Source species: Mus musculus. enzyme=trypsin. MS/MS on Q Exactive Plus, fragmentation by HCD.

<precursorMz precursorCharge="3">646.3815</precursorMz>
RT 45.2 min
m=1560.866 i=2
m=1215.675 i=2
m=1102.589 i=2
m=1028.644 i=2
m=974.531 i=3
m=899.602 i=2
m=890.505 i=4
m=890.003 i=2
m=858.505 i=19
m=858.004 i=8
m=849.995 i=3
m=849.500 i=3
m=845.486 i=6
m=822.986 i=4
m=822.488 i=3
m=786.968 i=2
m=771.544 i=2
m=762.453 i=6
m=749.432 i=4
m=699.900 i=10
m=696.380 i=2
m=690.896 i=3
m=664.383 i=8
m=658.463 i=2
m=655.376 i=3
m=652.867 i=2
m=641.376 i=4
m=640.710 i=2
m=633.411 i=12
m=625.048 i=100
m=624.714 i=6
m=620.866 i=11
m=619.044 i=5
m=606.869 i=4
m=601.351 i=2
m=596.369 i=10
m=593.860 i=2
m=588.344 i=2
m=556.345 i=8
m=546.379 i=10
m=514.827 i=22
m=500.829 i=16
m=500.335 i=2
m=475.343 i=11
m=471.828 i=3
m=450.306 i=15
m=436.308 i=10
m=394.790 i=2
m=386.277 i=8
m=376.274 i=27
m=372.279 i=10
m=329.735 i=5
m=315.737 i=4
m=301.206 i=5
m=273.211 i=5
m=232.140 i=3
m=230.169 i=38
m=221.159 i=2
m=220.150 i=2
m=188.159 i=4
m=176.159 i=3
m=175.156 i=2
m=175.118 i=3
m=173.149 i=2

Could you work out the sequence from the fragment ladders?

Precursor: m/z 646.3815; charge: 3+; neutral mass: 1936.123 Da.

The y ions, taken from the C-terminus, build up from water plus a proton (19.018):
y1 376.274: +357.256 = K(+229.16)
y2 475.343: +99.069 = V
y3 546.379: +71.036 = A
y4 633.411: +87.032 = S
y5 762.453: +129.042 = E
Subtracting the last y ion from MH+: 1174.68 = residues not identified by this step

b series, reading in from the N-terminus, initial value a proton (1.007):
b1 301.206: +300.199 = A with the terminal +229.16
b2 658.463: +357.257 = K(+229.16)
b3 771.544: +113.081 = L/I
b4 899.602: +128.058 = Q
b5 1028.644: +129.042 = E

The complement of y 762.453 lies 147.04 from b 1028.644: M(+15.99)

The peptide in the match is [+229.1629]-AK[+229.1629]LQEM[+15.9949]ESAVK[+229.1629], at 1936.127 Da by calculation. The steps do not tell L from I, so the letters chosen there are not shown by the ladders.

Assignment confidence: 99%
Peak labels:
625.048: precursor-CH4SO+++
230.169: cleaved tag
376.274: y1
514.827: b5++
450.306: b4++
633.411: y4
475.343: y2
546.379: y3
386.277: b3++
762.453: y5
845.486: y6-CH4SO
329.735: b2++
273.211: a1
301.206: b1
974.531: y7-CH4SO
652.867: b7++
640.710: precursor-NH3+++
696.380: b8++
588.344: b6++
1102.589: y8-CH4SO
1028.644: b5
899.602: b4
1215.675: y9-CH4SO
658.463: b2
771.544: b3